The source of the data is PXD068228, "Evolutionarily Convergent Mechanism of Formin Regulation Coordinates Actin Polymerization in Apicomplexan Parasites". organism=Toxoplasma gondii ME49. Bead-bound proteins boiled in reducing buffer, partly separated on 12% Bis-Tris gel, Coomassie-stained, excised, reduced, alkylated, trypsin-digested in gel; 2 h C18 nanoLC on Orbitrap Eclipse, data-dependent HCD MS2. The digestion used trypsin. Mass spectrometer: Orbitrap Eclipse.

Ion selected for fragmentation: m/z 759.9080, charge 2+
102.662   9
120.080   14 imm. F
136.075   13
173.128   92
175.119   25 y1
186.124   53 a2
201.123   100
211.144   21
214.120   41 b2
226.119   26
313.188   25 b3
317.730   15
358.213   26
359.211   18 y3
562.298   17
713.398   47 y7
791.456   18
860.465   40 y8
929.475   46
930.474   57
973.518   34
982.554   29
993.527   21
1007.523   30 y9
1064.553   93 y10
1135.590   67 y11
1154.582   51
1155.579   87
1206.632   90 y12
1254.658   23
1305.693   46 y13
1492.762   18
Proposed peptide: NVVAAGFFPVSAPSR 0.99
Modified residues: none; Chemical formula: C70H107N19O19; Theoretical neutral mass: 1517.7991 Da; Precursor error: +1.6 ppm; Matched intensity: 46%; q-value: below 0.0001